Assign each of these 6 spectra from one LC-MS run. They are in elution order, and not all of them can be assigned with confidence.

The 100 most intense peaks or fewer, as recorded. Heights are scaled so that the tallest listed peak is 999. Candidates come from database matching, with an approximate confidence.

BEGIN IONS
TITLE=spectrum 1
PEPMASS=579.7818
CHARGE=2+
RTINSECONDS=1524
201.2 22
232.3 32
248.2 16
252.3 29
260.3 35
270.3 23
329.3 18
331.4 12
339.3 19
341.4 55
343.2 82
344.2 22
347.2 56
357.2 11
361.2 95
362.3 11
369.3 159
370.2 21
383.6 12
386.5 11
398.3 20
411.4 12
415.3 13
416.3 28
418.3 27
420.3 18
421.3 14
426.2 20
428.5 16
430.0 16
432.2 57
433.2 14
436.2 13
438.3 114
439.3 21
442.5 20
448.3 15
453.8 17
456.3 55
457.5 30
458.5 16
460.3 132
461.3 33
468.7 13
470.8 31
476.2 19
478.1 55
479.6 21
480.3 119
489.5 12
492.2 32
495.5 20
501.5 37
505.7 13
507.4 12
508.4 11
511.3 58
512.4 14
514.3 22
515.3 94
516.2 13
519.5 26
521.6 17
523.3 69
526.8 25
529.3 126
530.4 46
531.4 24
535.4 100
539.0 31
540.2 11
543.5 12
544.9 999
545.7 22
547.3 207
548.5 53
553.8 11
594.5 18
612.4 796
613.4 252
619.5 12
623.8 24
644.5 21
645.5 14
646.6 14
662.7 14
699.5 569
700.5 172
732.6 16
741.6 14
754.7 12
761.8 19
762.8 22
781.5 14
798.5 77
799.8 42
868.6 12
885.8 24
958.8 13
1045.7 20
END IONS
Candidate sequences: {"LSC[Carbamidomethyl]VSPPGRDA": "98%"}
Precursor mass error: -0.7 ppm
Peak labels: 418.3 is y4 | 515.3 is y5 | 612.4 is y6 | 699.5 is y7 | 201.2 is b2 | 460.3 is b4 | 547.3 is b5 | 644.5 is b6 | 535.4 is b10 2+ | 343.2 is b3-H2O | 529.3 is b5-H2O | 432.2 is a4 | 361.2 is y3 or b3 | 461.3 is b4 iso1 | 516.2 is y5 iso1 | 530.4 is b5-H2O iso1 | 613.4 is y6 iso1 | 700.5 is y7 iso1

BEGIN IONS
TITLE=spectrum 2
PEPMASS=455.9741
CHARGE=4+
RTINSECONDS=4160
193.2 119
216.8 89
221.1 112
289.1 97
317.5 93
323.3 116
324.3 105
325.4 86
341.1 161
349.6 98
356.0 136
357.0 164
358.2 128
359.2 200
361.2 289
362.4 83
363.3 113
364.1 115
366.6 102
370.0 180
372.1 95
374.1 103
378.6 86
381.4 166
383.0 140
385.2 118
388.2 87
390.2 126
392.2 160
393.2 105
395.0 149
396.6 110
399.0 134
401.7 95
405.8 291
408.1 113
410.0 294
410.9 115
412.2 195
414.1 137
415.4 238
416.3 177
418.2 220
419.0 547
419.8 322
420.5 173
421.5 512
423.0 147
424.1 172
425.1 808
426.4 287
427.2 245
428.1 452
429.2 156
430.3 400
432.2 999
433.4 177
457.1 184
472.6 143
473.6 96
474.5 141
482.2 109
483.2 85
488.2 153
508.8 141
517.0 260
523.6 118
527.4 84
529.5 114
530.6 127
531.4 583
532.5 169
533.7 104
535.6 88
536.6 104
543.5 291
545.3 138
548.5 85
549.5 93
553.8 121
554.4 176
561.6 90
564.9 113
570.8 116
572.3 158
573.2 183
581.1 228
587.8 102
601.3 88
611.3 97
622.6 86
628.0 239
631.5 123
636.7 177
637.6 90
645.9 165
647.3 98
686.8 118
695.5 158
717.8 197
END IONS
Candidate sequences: {"KIVSDGN[Deamidated]GM[Oxidation]NAWVAWR": "90%", "KIVSDGNGM[Oxidation]N[Deamidated]AWVAWR": "5%"}
Localization is not certain.
Precursor mass error: -0.1 ppm
Peak labels (best match): 361.2 is y2 | 432.2 is y3 | 531.4 is y4 | 428.1 is b4 | 695.5 is b13 2+ | 362.4 is y2 iso1 | 429.2 is b4 iso1 | 532.5 is y4 iso1

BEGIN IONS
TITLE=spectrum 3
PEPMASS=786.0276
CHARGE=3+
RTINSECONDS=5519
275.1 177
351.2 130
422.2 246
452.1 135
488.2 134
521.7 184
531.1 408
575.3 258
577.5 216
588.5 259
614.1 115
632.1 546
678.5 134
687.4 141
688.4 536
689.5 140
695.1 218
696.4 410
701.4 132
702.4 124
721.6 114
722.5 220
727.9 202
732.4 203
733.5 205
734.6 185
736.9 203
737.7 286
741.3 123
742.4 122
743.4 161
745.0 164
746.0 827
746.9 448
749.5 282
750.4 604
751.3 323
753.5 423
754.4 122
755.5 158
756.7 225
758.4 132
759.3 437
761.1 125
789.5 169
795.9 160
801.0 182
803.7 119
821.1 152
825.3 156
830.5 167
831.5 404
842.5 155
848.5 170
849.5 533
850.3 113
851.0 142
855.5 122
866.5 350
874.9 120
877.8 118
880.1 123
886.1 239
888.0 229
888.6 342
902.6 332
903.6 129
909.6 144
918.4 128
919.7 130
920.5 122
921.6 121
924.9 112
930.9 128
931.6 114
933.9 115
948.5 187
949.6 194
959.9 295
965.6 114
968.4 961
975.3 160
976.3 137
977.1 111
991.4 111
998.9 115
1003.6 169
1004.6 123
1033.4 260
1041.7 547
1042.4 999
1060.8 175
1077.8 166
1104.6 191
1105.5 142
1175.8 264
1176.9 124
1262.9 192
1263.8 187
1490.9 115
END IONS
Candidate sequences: {"C[Carbamidomethyl]NFC[Carbamidomethyl]NAVVESN[Deamidated]GTLTLSHFGK": "98%"}
Precursor mass error: -0.6 ppm
Peak labels: 351.2 is y3 | 488.2 is y4 | 575.3 is y5 | 688.4 is y6 | 789.5 is y7 | 902.6 is y8 | 452.1 is y8 2+ | 1060.8 is y10 | 1175.8 is y11 | 588.5 is y11 2+ | 1262.9 is y12 | 632.1 is y12 2+ | 1490.9 is y14 | 746.0 is y14 2+ | 795.9 is y15 2+ | 888.0 is y17 2+ | 968.4 is y18 2+ | 1041.7 is y19 2+ | 275.1 is b2 | 422.2 is b3 | 866.5 is b7 | 965.6 is b8 | 727.9 is b13 2+ | 749.5 is b6-H2O | 750.4 is b6-NH3 | 848.5 is b7-H2O | 849.5 is b7-NH3 | 948.5 is b8-NH3 | 531.1 is y10 2+ or y15 3+ | 696.4 is b5 or y13 2+ | 1003.6 is y9 or b18 2+ | 689.5 is y6 iso1 | 751.3 is b6-NH3 iso1 | 850.3 is b7-NH3 iso1 | 903.6 is y8 iso1 | 1176.9 is y11 iso1 | 1263.8 is y12 iso1

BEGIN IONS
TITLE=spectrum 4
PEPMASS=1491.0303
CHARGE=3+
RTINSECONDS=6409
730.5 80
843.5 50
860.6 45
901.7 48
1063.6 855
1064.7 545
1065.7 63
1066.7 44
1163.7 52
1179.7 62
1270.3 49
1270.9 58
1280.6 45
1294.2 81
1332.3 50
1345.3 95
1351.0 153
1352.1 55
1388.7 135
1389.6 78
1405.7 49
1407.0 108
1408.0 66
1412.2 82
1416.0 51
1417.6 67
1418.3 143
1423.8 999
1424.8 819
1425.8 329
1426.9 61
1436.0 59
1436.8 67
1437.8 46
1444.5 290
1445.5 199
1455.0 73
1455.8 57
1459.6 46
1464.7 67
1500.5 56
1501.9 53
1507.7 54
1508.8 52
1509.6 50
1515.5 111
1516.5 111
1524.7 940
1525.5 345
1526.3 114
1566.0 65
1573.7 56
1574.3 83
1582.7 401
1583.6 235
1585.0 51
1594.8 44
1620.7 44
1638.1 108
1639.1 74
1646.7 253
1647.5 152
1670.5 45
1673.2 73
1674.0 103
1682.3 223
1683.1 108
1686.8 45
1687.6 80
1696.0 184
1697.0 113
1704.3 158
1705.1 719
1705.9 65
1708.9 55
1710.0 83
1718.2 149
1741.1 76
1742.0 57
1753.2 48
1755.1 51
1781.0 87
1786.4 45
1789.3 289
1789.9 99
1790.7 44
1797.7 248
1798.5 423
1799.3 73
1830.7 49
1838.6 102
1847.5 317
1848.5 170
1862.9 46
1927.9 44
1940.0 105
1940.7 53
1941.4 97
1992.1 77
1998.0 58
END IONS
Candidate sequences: {"GYSLGNWVC[Carbamidomethyl]AAKFESNFNTQATNRN[Deamidated]TDGSTDYGILQINSR": "35%", "GYSLGNWVC[Carbamidomethyl]AAKFESN[Deamidated]FNTQATNRNTDGSTDYGILQINSR": "15%", "GYSLGNWVC[Carbamidomethyl]AAKFESNFNTQATN[Deamidated]RNTDGSTDYGILQINSR": "15%", "GYSLGNWVC[Carbamidomethyl]AAKFESNFN[Deamidated]TQATNRNTDGSTDYGILQINSR": "10%", "something else": "25%"}
Localization is not certain.
Peak labels (best match): 730.5 is y6 | 843.5 is y7 | 1063.6 is y9 | 1423.8 is y13 | 1755.1 is y16 | 1270.9 is y23 2+ | 1444.5 is y26 2+ | 1582.7 is y28 2+ | 1646.7 is y29 2+ | 1682.3 is y30 2+ | 1718.2 is y31 2+ | 1797.7 is y32 2+ | 1847.5 is y33 2+ | 1940.7 is y34 2+ | 1294.2 is y34 3+ | 1179.7 is b11 | 1524.7 is b27 2+ | 1705.1 is b31 2+ | 1786.4 is b32 2+ | 1927.9 is b35 2+ | 1992.1 is b36 2+ | 1405.7 is y13-H2O | 1838.6 is y33-H2O 2+ | 1696.0 is b31-H2O 2+ | 1351.0 is y36 3+ or b24-NH3 2+ | 1064.7 is y9 iso1 | 1424.8 is y13 iso1

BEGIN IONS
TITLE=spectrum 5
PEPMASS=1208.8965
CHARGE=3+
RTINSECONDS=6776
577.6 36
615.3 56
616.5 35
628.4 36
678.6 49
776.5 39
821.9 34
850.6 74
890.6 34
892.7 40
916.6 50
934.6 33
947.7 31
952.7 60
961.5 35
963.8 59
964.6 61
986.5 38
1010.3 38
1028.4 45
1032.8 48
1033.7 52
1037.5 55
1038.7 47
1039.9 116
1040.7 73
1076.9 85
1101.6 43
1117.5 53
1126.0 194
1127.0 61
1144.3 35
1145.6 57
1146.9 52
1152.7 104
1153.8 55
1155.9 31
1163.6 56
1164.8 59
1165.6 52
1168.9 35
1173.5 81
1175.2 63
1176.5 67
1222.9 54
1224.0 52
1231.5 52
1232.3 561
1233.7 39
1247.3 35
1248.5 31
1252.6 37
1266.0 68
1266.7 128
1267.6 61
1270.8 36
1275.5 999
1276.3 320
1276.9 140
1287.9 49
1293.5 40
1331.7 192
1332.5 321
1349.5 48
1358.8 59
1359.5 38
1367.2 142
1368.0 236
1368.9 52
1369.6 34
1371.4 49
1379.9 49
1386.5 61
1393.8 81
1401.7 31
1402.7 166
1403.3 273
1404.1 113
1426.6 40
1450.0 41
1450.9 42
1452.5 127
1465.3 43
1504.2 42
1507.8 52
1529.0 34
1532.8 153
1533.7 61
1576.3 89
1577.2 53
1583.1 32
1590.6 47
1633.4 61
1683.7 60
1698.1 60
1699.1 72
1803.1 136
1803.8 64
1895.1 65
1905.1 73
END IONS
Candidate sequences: {"LFVDSC[Carbamidomethyl]VAALSPDGDSSPH[Carbamidomethyl]YAIIDFNGC[Carbamidomethyl]LVDGR": "65%", "something else": "35%"}
Peak labels: 776.5 is y7 | 1037.5 is y9 | 1152.7 is y10 | 1039.9 is y18 2+ | 1275.5 is y23 2+ | 1331.7 is y24 2+ | 1367.2 is y25 2+ | 1402.7 is y26 2+ | 1452.5 is y27 2+ | 1633.4 is y30 2+ | 1163.6 is b11 | 1368.0 is b25 2+ | 1393.8 is y26-H2O 2+ | 1145.6 is b11-H2O | 1153.8 is y10 iso1

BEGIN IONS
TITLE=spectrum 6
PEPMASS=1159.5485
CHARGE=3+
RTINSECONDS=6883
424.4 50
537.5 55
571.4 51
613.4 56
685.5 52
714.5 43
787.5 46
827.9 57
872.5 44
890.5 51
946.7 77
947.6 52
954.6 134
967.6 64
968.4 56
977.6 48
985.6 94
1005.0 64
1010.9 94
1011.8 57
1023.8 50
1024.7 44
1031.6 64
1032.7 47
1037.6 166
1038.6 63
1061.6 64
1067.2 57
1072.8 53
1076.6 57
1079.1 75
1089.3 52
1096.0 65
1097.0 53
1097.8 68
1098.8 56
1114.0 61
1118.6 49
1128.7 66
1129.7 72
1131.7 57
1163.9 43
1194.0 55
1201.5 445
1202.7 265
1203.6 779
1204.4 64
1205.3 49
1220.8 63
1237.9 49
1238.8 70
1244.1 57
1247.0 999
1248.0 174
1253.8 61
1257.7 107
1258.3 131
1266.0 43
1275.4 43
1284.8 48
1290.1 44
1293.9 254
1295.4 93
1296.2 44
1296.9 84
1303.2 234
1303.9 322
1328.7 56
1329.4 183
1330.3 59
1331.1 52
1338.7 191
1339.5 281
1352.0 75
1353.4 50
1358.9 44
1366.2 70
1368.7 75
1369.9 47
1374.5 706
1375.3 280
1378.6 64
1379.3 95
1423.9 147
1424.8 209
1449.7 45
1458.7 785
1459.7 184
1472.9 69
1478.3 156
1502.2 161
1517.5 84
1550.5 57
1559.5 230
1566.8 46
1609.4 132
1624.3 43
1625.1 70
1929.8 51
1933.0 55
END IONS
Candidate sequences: unassigned

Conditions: The sample is from Gallus gallus. Recorded for this sample: strain: Lohmann Tradition laying hens; material: egg vitelline membrane; time: 28 days storage; treatment: storage at 20 °C. Enzyme used for proteolysis: trypsin. The measurements were made on LTQ Orbitrap Velos. Fragment tolerance: 0.5 m/z.